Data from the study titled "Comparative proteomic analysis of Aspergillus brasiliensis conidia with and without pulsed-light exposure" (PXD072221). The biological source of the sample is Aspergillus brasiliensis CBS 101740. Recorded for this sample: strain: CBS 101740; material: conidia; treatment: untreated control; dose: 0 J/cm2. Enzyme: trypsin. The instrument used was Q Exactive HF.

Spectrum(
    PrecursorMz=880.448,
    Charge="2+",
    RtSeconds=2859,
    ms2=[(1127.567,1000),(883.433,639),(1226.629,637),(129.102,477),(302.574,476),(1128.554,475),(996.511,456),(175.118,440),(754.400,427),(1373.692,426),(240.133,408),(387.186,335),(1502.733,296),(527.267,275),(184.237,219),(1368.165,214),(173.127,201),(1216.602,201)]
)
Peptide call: EKEFVMLENLTNHR
Posterior probability: 90%
Modifications: none
Molecular formula: C76H122N22O24S
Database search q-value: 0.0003
Organism: Aspergillus brasiliensis
Measured neutral mass: 1758.881 Da
Order not fixed by the main ion series: E1-K2, N9-L10, T11-H13
Interpreted peaks:
- y9, 1127.567
- y7, 883.433
- y10, 1226.629
- y8, 996.511
- y1, 175.118
- y6, 754.400
- y11, 1373.692
- b2-H2O, 240.133
- b3, 387.186
- y12, 1502.733
- y4, 527.267
- b10-NH3, 1216.602